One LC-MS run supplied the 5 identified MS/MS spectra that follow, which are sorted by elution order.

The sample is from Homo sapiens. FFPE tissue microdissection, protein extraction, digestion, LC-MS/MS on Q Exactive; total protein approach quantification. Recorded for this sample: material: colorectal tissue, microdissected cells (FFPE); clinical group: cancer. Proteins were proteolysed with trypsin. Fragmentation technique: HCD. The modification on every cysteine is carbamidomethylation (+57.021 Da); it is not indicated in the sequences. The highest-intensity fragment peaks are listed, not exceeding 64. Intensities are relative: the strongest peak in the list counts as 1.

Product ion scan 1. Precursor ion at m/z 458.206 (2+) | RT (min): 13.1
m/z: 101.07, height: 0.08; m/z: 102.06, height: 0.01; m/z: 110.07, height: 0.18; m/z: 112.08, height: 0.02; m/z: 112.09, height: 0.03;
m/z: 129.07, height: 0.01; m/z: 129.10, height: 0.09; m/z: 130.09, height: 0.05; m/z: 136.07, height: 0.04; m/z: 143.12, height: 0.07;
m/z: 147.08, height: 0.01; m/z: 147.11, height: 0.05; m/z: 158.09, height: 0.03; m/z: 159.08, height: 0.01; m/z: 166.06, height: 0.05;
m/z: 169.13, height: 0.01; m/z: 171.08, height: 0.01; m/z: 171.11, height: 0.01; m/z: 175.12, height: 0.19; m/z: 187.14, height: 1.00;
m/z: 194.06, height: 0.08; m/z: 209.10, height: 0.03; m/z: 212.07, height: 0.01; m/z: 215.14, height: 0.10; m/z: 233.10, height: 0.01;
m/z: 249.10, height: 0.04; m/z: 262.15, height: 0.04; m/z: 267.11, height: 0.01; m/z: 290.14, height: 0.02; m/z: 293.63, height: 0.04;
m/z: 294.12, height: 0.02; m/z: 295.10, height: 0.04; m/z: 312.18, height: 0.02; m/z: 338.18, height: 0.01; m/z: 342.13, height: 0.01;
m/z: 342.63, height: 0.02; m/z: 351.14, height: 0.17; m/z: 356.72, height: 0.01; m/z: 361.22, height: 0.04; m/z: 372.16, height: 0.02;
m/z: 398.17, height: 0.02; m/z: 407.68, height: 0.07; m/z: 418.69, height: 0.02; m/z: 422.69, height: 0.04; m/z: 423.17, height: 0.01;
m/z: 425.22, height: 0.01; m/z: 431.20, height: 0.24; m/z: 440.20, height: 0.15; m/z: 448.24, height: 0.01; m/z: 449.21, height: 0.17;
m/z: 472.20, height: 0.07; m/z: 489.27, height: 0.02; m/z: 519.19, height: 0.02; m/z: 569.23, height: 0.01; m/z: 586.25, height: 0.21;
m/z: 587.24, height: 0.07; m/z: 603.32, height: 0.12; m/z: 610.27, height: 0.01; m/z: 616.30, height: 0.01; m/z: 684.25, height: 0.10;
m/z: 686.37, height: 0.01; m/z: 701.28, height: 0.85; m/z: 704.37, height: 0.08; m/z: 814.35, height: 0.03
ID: TLN[Deamidated]NCHR
How sure: 98%
Marked peaks: a2+ 187.14, y5+ 701.28, y4+ 586.25, y1+ 175.12, immonium H 110.07, y5++ 351.14, b2+ 215.14, y5-NH3+ 684.25, y3+ 472.20, y6++ 407.68, y4++ 293.63, y6+ 814.35, immonium R-NH3 112.09, y1-NH3+ 158.09, y2+ 312.18, y5-NH3++ 342.63, y4-NH3+ 569.23

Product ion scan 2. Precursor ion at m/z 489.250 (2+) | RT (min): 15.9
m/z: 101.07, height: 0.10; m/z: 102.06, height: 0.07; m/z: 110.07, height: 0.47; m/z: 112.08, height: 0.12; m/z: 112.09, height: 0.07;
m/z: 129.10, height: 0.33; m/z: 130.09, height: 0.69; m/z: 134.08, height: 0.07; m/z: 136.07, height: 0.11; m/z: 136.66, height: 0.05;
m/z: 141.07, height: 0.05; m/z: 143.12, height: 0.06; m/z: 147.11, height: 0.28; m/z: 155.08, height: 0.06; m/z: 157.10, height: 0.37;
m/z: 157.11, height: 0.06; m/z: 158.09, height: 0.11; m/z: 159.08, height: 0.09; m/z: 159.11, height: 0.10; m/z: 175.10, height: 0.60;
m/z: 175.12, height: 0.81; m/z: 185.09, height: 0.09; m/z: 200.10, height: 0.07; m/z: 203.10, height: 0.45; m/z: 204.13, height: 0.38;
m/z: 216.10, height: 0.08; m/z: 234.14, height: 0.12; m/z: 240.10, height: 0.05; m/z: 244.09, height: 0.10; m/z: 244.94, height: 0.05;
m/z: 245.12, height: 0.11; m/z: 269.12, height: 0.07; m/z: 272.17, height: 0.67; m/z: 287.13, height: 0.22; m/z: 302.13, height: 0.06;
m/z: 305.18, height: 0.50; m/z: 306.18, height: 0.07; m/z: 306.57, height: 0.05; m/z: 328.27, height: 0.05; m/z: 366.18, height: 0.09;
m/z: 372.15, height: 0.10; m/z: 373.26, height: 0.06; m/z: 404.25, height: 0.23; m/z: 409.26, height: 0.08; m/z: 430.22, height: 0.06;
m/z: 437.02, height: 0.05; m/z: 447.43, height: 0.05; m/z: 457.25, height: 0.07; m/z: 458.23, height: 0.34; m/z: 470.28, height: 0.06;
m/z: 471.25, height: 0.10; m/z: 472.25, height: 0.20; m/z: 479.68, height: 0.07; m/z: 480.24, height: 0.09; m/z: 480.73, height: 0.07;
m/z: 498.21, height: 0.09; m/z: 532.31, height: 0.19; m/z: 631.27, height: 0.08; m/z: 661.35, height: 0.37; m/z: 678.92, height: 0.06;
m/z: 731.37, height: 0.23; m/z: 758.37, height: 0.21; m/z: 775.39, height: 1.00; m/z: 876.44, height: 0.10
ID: TTNEQVTGK
How sure: 90%
Marked peaks: y7+ 775.39, y1-NH3+ 130.09, a2+ 175.10, y3+ 305.18, b2+ 203.10, y2+ 204.13, y6+ 661.35, y1-H2O+ 129.10, y1+ 147.11, y4+ 404.25, y7-NH3+ 758.37, y5+ 532.31, internal NE 244.09, internal NEQ 372.15, y8+ 876.44, immonium Q 101.07, precursor-H2O++ 480.24, internal TG 159.08, b2-H2O+ 185.09, internal TN 216.10, precursor-NH3++ 480.73, immonium E 102.06, y8-NH3++ 430.22, internal TG-H2O 141.07

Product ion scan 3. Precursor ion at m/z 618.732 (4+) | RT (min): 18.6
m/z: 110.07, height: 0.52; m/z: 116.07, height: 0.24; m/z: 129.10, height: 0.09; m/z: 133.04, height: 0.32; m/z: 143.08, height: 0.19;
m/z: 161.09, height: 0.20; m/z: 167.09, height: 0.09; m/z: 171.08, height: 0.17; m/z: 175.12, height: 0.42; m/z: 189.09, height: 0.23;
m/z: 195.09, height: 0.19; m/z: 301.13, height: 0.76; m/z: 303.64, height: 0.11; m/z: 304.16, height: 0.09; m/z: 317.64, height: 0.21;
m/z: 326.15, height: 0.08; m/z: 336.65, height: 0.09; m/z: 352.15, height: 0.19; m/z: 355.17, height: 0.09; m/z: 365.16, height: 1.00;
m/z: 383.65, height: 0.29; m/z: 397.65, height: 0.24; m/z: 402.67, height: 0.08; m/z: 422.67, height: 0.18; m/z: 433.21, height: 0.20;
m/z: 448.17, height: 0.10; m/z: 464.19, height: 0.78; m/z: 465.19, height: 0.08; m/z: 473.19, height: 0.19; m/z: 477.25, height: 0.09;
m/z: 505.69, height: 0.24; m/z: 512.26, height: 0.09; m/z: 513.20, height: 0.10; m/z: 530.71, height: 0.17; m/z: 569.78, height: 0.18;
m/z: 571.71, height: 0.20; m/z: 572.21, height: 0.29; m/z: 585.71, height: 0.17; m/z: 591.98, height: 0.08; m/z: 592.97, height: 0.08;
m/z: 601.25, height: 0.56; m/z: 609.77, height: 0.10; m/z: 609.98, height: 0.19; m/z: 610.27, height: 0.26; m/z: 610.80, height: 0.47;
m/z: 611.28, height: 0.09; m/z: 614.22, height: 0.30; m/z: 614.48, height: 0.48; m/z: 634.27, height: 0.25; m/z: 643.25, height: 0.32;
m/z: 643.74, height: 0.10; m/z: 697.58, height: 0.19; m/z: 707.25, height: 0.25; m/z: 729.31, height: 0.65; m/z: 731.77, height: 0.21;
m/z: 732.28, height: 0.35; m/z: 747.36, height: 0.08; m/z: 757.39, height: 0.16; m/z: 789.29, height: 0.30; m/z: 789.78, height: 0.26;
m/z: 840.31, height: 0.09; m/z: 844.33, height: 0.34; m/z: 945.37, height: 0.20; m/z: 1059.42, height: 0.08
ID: STGHGGHCTN[Deamidated]CQDNTDGAHCER
How sure: 98%
Marked peaks: y6++ 365.16, y3+ 464.19, y4++ 301.13, y6+ 729.31, y4+ 601.25, immonium H 110.07, precursor-NH3++++ 614.48, y1+ 175.12, y12++ M+1 732.28, y7+ 844.33, immonium C(cam) 133.04, y11-NH3++ 643.25, precursor-H2O++++ 614.22, y13++ 789.29, b7+ 634.27, b13++ 707.25, b8++ 397.65, b10++ 505.69, b2+ 189.09, y12++ 731.77, b7++ 317.64, y8+ 945.37, y20++++ 571.71, a2+ 161.09, y8++ 473.19, internal GH 195.09, y7++ 422.67, b2-H2O+ 171.08, b11++ 585.71, b9++ 448.17, y2+ 304.16, internal GH-CO 167.09, y5++ 336.65, y9+ 1059.42

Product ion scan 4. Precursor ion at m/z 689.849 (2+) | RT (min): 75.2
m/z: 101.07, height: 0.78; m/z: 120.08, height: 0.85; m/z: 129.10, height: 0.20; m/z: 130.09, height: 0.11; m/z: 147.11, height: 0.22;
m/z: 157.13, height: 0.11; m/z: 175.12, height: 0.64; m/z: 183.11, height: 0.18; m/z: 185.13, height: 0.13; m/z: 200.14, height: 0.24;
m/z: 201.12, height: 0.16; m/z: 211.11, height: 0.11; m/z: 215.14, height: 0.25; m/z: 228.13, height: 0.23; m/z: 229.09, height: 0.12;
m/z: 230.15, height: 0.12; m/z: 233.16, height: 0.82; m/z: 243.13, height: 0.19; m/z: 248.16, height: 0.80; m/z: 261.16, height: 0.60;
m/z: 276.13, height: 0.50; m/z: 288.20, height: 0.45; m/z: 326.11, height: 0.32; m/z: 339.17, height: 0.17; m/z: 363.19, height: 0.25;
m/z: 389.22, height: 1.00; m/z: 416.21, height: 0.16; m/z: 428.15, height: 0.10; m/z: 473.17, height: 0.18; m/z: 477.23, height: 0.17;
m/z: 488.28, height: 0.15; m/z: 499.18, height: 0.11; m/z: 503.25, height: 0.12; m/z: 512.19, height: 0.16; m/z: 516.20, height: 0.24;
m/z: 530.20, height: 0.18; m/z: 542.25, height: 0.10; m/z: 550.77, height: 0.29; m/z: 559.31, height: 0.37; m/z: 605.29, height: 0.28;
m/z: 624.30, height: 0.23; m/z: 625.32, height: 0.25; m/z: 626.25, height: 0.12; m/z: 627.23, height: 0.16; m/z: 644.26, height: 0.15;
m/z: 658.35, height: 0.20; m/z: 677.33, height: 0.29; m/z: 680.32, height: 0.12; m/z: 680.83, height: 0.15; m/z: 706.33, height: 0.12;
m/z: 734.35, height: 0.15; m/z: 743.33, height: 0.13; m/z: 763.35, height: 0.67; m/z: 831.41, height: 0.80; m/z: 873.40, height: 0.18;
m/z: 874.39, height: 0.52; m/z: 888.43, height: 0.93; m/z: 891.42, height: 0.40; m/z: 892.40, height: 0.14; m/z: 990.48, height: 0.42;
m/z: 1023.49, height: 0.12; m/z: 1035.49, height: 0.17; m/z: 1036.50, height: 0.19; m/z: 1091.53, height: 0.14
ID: LFQVQGTGANN[Deamidated]TK
How sure: 98%
Marked peaks: b3+ 389.22, immonium F 120.08, a2+ 233.16, y2+ 248.16, immonium Q 101.07, y8+ 763.35, b2+ 261.16, y9-NH3+ 874.39, internal FQ 276.13, y10+ 990.48, y9+ 891.42, y11-H2O++ 550.77, y6+ 605.29, y3+ 363.19, internal QV-CO 200.14, internal QV 228.13, y12-H2O++ 624.30, y1+ 147.11, y1-H2O+ 129.10, y9-H2O+ 873.40, y4+ 477.23, b4+ 488.28, y7+ 706.33, y2-H2O+ 230.15, y1-NH3+ 130.09

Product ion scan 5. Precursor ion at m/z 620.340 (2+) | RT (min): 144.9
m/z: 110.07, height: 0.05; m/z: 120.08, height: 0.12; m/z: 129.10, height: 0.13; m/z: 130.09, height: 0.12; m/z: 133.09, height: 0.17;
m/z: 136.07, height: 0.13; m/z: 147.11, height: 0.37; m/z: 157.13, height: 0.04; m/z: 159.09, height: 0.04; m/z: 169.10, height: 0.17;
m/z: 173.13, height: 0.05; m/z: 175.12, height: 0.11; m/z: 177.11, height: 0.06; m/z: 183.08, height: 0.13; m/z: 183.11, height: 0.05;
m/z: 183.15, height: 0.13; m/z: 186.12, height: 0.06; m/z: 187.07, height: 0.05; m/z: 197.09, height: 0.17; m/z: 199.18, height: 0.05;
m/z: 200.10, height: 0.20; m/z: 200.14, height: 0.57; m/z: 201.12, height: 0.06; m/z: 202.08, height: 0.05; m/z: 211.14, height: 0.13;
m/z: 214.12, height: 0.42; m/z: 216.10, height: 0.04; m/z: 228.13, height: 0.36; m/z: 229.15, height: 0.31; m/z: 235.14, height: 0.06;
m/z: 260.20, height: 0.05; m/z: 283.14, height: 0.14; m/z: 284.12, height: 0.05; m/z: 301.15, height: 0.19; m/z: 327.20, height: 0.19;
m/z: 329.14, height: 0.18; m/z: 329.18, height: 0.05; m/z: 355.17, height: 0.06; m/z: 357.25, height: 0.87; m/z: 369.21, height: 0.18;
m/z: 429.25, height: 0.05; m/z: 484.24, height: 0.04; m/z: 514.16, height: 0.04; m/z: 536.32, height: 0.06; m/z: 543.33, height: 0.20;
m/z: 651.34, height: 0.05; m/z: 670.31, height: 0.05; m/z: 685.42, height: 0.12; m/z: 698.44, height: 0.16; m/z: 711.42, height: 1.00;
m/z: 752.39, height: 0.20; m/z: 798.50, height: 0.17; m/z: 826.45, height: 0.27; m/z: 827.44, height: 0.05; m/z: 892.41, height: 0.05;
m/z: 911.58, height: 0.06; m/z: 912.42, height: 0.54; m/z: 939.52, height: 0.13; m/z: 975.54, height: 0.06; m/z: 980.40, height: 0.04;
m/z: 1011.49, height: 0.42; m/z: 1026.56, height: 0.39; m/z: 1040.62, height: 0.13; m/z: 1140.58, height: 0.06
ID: VNSLDPAWPIK
How sure: 99%
Marked peaks: y6+ 711.42, y3+ 357.25, b2+ 214.12, y9+ 1026.56, y1+ 147.11, y7+ 826.45, y4+ 543.33, b3+ 301.15, b2-NH3+ 197.09, internal PA 169.10, b3-H2O+ 283.14, y8+ 939.52, y1-H2O+ 129.10, internal PI-CO 183.15, internal PI 211.14, y1-NH3+ 130.09, internal PAW 355.17, internal SL 201.12, a2+ 186.12, internal SL-H2O 183.11, internal NS 202.08, y2+ 260.20, b3-NH3+ 284.12, internal SL-CO 173.13, immonium W 159.09